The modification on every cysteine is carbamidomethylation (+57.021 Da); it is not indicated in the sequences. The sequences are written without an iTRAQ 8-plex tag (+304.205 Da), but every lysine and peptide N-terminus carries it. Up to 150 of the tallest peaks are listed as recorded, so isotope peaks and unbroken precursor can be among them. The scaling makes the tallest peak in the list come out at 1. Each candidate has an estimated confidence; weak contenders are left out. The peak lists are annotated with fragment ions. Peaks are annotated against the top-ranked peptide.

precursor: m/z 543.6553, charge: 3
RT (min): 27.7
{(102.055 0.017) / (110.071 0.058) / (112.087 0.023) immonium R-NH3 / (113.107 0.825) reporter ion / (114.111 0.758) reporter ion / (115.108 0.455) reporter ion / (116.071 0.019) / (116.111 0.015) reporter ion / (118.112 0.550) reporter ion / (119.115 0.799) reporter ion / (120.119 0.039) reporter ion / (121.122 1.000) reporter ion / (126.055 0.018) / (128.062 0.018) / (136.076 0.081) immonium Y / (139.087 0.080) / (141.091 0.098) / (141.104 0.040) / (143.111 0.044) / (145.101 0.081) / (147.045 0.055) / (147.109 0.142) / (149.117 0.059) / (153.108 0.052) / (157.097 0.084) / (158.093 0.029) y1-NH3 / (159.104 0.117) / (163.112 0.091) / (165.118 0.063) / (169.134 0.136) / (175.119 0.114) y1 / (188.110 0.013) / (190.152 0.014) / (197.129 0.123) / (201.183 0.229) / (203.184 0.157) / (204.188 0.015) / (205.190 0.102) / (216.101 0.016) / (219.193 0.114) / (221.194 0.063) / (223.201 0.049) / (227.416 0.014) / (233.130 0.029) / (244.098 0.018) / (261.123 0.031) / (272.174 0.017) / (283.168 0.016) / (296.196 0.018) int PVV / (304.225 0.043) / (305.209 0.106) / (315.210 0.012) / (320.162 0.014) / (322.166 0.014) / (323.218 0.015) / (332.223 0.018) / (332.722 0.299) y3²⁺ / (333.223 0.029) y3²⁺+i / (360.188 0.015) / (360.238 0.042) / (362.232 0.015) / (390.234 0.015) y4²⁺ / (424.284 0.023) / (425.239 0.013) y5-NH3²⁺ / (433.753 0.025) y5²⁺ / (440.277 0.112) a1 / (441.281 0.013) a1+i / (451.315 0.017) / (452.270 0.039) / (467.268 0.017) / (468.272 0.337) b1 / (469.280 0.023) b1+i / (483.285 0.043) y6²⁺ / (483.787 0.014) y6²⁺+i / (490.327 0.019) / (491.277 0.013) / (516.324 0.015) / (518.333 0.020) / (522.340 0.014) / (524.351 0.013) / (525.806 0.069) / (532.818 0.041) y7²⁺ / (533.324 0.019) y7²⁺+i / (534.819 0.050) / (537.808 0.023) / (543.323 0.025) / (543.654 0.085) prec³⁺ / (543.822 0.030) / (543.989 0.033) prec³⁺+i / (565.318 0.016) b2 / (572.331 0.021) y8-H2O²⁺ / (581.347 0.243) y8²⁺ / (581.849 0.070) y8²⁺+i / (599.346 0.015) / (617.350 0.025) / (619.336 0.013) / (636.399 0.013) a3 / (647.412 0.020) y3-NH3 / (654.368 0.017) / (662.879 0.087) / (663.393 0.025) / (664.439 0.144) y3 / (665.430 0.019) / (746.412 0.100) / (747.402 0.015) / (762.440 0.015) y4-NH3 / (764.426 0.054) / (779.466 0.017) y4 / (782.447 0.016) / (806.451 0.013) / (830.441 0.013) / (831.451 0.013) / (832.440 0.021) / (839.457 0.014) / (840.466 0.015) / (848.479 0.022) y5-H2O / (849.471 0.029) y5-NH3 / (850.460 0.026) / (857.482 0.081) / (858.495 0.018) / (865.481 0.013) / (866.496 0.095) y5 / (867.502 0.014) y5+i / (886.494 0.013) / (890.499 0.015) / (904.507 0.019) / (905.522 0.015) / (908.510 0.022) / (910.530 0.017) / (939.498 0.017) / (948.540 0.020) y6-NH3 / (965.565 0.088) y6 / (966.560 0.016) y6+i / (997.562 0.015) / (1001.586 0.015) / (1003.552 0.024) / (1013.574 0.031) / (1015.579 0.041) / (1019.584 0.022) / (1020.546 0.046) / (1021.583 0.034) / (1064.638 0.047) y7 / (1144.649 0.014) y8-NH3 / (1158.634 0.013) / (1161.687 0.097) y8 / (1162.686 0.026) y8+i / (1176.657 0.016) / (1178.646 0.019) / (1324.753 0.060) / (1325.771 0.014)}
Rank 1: YPVVSDGKR
Probability correct: 0.99
Lower-ranked matches: nothing close
PTMs: only the fixed ones
Calculated mass: 1627.9507 Da
Precursor error: -4.1 ppm
Backbone bonds with an ion: 7 of 8
Source protein: Procollagen-lysine,2-oxoglutarate 5-dioxygenase 1 (PLOD1, A0A8C2XYH0)
Location: 141-149
Taxon: Capra hircus
Observed mass: 1627.944 Da
Order taken from the database: G7-K8

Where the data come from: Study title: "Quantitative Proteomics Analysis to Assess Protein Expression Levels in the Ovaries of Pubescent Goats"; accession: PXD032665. Sample source (organism): Capra hircus. Sample details: strain: Anhui white goat; material: ovary; itraq mix: prepubertal and pubertal ovaries. The digestion used trypsin. The peptides were measured on Q Exactive HF.